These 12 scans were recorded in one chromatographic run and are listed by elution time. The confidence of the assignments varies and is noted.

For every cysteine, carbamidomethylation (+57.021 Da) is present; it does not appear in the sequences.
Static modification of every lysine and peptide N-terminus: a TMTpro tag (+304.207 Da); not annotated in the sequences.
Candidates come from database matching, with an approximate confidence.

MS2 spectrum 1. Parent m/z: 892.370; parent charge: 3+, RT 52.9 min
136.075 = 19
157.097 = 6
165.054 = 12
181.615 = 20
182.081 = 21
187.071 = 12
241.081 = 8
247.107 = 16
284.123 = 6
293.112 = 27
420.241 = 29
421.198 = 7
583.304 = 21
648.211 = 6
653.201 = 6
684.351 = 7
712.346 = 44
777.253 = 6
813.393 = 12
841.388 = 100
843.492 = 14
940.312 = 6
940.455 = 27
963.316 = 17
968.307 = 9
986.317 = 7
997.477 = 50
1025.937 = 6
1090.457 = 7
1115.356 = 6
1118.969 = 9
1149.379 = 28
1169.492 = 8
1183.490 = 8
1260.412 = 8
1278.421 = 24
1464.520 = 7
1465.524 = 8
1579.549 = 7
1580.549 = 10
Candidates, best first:
  DYEEVGVDSVEGEGEEEGEEY with a sodium ion in place of a proton (+21.982 Da); the site is not settled (prob. 90%)
Fragment assignments: 841.388 [b4], 997.477 [b6], 712.346 [b3], 420.241 [b1], 1149.379 [y10], 940.455 [b5], 293.112 [y2-H2O], 1278.421 [y11], 182.081 [y1], 583.304 [b2], 136.075 [Y immonium], 963.316 [y8], 813.393 [a4], 187.071 [internal EG], 1580.549 [y14 iso1], 1260.412 [y11-H2O], 1465.524 [y13 iso1], 684.351 [a3], 1579.549 [y14], 1464.520 [y13], 777.253 [y6], 648.211 [y5], 157.097 [internal VG]

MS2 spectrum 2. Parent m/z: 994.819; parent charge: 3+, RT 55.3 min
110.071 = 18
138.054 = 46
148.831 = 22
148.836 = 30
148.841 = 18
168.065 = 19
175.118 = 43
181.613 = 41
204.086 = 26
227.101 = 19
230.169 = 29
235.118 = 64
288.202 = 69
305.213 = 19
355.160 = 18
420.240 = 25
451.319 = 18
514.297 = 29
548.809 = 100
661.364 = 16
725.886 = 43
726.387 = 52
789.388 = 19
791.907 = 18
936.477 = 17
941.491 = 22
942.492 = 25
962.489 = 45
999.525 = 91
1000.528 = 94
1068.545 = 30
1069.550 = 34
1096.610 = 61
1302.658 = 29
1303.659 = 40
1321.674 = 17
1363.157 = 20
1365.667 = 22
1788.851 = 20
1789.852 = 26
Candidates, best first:
  DKEDPQEMPHS[Phospho]PLGSMPEIR picked at isotope +1 (prob. 99%)
Backbone bonds with an ion: 9 of 19
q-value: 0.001
Fragment assignments: 548.809 [b4++], 1000.528 [y9 iso1], 999.525 [y9], 288.202 [y2], 235.118 [internal PH], 1096.610 [b4], 726.387 [b7++ iso1], 725.886 [b7++], 175.118 [y1], 1303.659 [y12-H3PO4 iso1], 1069.550 [y10-H3PO4 iso1], 1068.545 [y10-H3PO4], 1302.658 [y12-H3PO4], 514.297 [y4], 420.240 [b1], 789.388 [y7], 227.101 [internal PE], 305.213 [cleaved tag], 355.160 [internal PQE], 110.071 [H immonium], 661.364 [b6++]

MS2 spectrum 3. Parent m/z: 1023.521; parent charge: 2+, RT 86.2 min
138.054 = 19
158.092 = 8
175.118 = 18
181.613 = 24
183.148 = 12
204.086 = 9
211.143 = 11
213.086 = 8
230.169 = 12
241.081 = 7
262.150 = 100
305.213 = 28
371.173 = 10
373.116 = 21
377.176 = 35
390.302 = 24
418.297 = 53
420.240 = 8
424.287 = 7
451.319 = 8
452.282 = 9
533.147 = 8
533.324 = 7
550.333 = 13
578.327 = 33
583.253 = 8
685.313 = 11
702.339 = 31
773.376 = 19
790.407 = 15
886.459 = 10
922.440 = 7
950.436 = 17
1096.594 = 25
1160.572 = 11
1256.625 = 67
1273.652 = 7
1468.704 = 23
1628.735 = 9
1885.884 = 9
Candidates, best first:
  LCPDCPLLAPLN[Deamidated]DSR (prob. 98%)
Backbone bonds with an ion: 10 of 14
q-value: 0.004
Fragment assignments: 262.150 [y2], 1256.625 [y11], 418.297 [b1], 377.176 [y3], 578.327 [b2], 702.339 [y6], 305.213 [cleaved tag], 1096.594 [y10], 390.302 [a1], 1468.704 [y13], 373.116 [internal CPD], 773.376 [y7], 175.118 [y1], 950.436 [b5], 790.407 [b4], 550.333 [a2], 183.148 [internal PL-CO], 685.313 [y6-NH3], 211.143 [internal PL], 1160.572 [b7], 371.173 [internal CPL], 886.459 [y8], 1628.735 [y14], 583.253 [internal PDCPL], 533.147 [internal CPDC], 158.092 [y1-NH3], 213.086 [internal PD], 922.440 [a5], 1273.652 [b8]

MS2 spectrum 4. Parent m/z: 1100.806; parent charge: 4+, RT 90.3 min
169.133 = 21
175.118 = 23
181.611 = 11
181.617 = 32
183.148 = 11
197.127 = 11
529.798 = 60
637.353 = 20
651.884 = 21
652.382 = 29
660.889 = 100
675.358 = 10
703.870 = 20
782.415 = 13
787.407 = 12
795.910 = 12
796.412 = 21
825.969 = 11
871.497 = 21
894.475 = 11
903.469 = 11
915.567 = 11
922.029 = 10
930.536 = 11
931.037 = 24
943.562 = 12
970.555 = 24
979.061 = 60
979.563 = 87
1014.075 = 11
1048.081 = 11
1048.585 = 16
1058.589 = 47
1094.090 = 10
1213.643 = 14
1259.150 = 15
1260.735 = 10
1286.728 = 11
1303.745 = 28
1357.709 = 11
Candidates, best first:
  RGPLSQN[Deamidated]GS[Phospho]FGPSPVSGGECSPPLTVEPPVRPLSATLNR (prob. 60%)
Fragment assignments: 660.889 [y12++], 979.563 [y18++ iso1], 979.061 [y18++], 529.798 [b7++], 1058.589 [b7], 652.382 [y12-NH3++], 1303.745 [y12-NH3], 931.037 [y17++ iso1], 970.555 [y18-NH3++], 175.118 [y1], 871.497 [y8], 651.884 [y12-H2O++], 169.133 [internal PV-CO], 637.353 [internal PPLTVE], 943.562 [b6], 930.536 [y17++], 197.127 [internal PV], 915.567 [a6], 922.029 [y17-NH3++]

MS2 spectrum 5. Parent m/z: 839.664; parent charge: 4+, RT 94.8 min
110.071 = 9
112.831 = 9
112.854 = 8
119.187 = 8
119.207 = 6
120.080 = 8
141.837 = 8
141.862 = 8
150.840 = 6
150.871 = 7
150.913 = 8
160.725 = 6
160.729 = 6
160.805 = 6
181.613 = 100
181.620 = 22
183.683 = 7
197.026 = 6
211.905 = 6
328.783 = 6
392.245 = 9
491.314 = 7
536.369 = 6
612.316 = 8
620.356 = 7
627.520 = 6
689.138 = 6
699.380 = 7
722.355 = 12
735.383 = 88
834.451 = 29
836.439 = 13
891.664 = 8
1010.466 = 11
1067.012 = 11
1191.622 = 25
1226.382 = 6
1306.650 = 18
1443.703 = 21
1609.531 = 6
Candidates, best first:
  SVEDVQNFLSDCTIHDGAAGVHFIYTR (prob. 90%)
Backbone bonds with an ion: 12 of 26
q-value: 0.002
Fragment assignments: 735.383 [b4], 834.451 [b5], 1191.622 [y11], 1443.703 [y13], 1306.650 [y12], 836.439 [y6], 722.355 [y13++], 1010.466 [y18++], 1067.012 [y19++], 110.071 [H immonium], 392.245 [b1], 120.080 [F immonium], 491.314 [b2], 620.356 [b3], 699.380 [y5]

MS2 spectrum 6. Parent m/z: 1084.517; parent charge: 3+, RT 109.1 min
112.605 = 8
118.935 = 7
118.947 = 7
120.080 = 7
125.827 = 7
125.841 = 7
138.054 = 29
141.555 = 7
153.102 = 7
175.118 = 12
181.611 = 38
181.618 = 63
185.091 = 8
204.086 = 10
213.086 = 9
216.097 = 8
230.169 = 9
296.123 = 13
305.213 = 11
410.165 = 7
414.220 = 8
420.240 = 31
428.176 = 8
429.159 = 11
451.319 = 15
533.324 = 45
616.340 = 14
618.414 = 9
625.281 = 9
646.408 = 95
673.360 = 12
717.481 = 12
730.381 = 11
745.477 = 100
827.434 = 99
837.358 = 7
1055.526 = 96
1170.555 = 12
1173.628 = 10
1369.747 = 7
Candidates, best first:
  DILVPSEDLT[Phospho]PDSQWDPMPGGPGSLSR picked at isotope +1 (prob. 80%)
  DILVPSEDLTPDS[Phospho]QWDPMPGGPGSLSR picked at isotope +1 (prob. 15%)
The peaks do not settle the modification site.
Fragment assignments (first sequence): 745.477 [b4], 827.434 [y9], 1055.526 [y11], 646.408 [b3], 533.324 [b2], 420.240 [b1], 616.340 [y6], 673.360 [y7], 717.481 [a4], 1170.555 [y12], 175.118 [y1], 730.381 [y8], 429.159 [internal PSED], 305.213 [cleaved tag], 1173.628 [b8], 213.086 [internal PD], 618.414 [a3], 428.176 [internal PDSQ], 185.091 [internal PS], 216.097 [internal SQ], 414.220 [y9++], 1369.747 [b10-H3PO4]

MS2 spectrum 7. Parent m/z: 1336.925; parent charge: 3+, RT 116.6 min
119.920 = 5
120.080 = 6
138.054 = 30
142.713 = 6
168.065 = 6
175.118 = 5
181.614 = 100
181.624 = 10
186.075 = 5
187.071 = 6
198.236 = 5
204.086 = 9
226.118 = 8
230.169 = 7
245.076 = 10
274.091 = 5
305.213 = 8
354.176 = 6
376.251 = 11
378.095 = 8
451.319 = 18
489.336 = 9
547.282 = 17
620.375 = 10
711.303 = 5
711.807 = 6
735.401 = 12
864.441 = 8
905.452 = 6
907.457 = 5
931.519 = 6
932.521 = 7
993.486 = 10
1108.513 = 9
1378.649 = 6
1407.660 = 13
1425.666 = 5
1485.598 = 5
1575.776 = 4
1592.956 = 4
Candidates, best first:
  ALMDEEDM[Oxidation]DDVVDADEYLIPQQGFFSS[Phospho]PSTSR picked at isotope +1 (prob. 70%)
  ALMDEEDM[Oxidation]DDVVDADEYLIPQQGFFS[Phospho]SPSTSR picked at isotope +1 (prob. 15%)
The peaks do not settle the modification site.
Fragment assignments (first sequence): 547.282 [y5], 1407.660 [y13-H3PO4], 735.401 [b4], 376.251 [b1], 993.486 [b6], 620.375 [b3], 489.336 [b2], 1108.513 [b7], 864.441 [b5], 378.095 [internal DM[Oxidation]D], 305.213 [cleaved tag], 120.080 [F immonium], 354.176 [internal PQQ], 1485.598 [b10], 175.118 [y1]

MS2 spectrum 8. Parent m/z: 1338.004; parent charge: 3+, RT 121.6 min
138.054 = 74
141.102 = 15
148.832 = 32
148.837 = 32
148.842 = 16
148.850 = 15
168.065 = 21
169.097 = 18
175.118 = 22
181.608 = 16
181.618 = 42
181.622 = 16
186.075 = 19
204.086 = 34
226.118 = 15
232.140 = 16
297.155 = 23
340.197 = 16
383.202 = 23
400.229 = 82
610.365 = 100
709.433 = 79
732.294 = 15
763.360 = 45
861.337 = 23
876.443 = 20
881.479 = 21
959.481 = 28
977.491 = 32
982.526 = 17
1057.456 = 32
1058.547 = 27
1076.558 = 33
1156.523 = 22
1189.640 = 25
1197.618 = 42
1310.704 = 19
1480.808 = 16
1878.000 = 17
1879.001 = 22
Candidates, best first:
  S[Phospho]MEELTVIQCTSQELPAQTGLLSQTGDVPLPAGR picked at isotope +1 (prob. 98%)
Backbone bonds with an ion: 13 of 33
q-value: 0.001
Fragment assignments: 610.365 [y6], 400.229 [y4], 709.433 [y7], 763.360 [b4-H3PO4], 1197.618 [y12], 1076.558 [b7-H3PO4], 977.491 [b6-H3PO4], 1057.456 [b6-H2O], 1189.640 [b8-H3PO4], 861.337 [b4], 383.202 [y4-NH3], 297.155 [internal PAQ], 1156.523 [b7-H2O], 175.118 [y1], 1879.001 [y19 iso1], 881.479 [y9], 876.443 [b5-H3PO4], 1310.704 [y13], 169.097 [internal PA], 982.526 [y10], 1878.000 [y19], 232.140 [y2], 1480.808 [y15], 732.294 [b3], 226.118 [internal PAG], 141.102 [internal PA-CO]

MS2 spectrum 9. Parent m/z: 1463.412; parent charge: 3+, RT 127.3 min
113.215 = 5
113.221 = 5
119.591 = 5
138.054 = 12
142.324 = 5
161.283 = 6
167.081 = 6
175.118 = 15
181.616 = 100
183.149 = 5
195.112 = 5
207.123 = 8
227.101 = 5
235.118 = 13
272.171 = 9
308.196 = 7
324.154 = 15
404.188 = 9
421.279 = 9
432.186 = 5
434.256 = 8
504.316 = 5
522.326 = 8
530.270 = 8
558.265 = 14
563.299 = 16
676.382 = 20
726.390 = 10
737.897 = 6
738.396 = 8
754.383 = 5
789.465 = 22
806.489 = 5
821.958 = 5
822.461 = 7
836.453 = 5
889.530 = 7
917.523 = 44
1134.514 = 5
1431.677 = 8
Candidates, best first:
  EEILQPPEPHPVPPILTPS[Phospho]PPSAFPTVTTVWQDNDR picked at isotope +2 (prob. 40%)
  EEILQPPEPHPVPPILT[Phospho]PSPPSAFPTVTTVWQDNDR picked at isotope +2 (prob. 30%)
  EEILQPPEPHPVPPILTPSPPS[Phospho]AFPTVTTVWQDNDR picked at isotope +2 (prob. 15%)
The peaks do not settle the modification site.
Fragment assignments (first sequence): 917.523 [b5], 789.465 [b4], 676.382 [b3], 563.299 [b2], 324.154 [internal PPE], 175.118 [y1], 558.265 [internal PPEPH], 404.188 [y3], 421.279 [internal PPIL], 434.256 [b1], 522.326 [internal PPILT], 738.396 [b10++ iso1], 1431.677 [y12], 889.530 [a5], 308.196 [internal PPI], 737.897 [b10++], 1134.514 [y9], 504.316 [internal PVPPI]

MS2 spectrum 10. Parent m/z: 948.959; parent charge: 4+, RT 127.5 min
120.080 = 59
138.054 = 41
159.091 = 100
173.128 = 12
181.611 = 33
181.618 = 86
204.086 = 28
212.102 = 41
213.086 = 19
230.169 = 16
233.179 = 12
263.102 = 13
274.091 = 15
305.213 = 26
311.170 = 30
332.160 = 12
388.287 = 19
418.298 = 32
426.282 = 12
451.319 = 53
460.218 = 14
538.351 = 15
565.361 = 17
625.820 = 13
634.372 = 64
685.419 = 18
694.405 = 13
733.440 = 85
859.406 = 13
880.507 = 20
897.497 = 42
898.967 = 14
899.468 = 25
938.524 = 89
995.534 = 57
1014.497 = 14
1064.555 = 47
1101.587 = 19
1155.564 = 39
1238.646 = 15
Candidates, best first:
  ISEVFDCWFESGSM[Oxidation]PYAQVHYPFENK picked at isotope +1 (prob. 95%)
Backbone bonds with an ion: 13 of 25
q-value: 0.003
Fragment assignments: 159.091 [W immonium], 938.524 [y5], 733.440 [b4], 634.372 [b3], 120.080 [F immonium], 995.534 [b6], 451.319 [y1], 1155.564 [b7], 418.298 [b1], 305.213 [cleaved tag], 899.468 [y12++ iso1], 880.507 [b5], 1101.587 [y6], 565.361 [y2], 1238.646 [y7], 460.218 [internal PYAQ], 898.967 [y12++], 263.102 [internal FD], 694.405 [y3], 332.160 [internal PYA]

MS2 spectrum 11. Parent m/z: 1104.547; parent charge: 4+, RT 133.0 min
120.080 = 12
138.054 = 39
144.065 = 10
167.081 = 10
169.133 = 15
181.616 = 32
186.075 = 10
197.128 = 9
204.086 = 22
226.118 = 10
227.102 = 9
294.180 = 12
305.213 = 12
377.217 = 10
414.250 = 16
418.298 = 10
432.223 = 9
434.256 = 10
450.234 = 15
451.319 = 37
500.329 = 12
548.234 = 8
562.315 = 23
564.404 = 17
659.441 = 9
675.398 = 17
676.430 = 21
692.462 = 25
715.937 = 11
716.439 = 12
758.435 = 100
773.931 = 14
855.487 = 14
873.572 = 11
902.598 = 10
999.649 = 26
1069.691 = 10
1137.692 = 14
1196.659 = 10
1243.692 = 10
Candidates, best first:
  EGALT[Phospho]PPPFPSSFELAQEN[Deamidated]GPGMQPPVS[Phospho]SPPLGALK picked at isotope +1 (prob. 80%)
Fragment assignments: 758.435 [b5-H3PO4], 451.319 [y1], 999.649 [y7], 692.462 [y4], 562.315 [b3], 564.404 [y2], 675.398 [b4], 169.133 [internal PV-CO], 855.487 [b6-H3PO4], 773.931 [y12++], 120.080 [F immonium], 305.213 [cleaved tag], 500.329 [y7++], 294.180 [internal PPV], 902.598 [y6], 434.256 [b1], 1196.659 [b9-H3PO4], 226.118 [internal QP], 197.128 [internal PV], 548.234 [internal PSSFE]

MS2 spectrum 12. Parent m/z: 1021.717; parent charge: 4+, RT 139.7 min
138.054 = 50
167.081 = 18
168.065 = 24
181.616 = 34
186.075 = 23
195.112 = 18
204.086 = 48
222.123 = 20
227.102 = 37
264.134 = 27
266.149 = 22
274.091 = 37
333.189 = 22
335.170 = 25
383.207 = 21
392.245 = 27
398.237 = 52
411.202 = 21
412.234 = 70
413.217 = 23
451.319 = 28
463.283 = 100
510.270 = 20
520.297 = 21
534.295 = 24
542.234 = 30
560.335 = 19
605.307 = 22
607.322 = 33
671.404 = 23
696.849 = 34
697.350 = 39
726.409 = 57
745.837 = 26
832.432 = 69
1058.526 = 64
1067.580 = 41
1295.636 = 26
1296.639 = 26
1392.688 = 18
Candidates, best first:
  SAPPS[Phospho]PPFPPPPAFPELAACT[Phospho]PPAS[Phospho]PEPMSALASR (prob. 90%)
Backbone bonds with an ion: 7 of 34
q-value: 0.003
Fragment assignments: 463.283 [b2], 832.432 [y8], 1058.526 [y10], 726.409 [b5-H3PO4], 1067.580 [b8-H3PO4], 697.350 [y14-H3PO4++ iso1], 696.849 [y14-H3PO4++], 607.322 [internal PPPPAF], 392.245 [b1], 1296.639 [y13-H3PO4 iso1], 745.837 [y14++], 1295.636 [y13-H3PO4], 413.217 [internal PPAF], 333.189 [y3], 266.149 [internal APP], 510.270 [internal PPPAF], 560.335 [b3], 1392.688 [y14-H3PO4]

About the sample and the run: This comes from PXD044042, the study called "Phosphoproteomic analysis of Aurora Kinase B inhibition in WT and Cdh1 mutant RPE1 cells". The sample is from Homo sapiens. Urea lysis, reduction/alkylation, LysC/trypsin digestion, TMT16 labelling, pooling, Fe-NTA phosphopeptide enrichment, StageTip desalting; hrMS2 on Orbitrap Eclipse (flow-through fractionated by basic reverse phase for RTS-SPS-MS3). The sample: strain: RPE1; material: cells; tmt mix: wild type and Cdh1 mutant, barasertib and untreated. The protein sample was treated with trypsin for digestion. Instrument = Orbitrap Eclipse; fragmentation = HCD.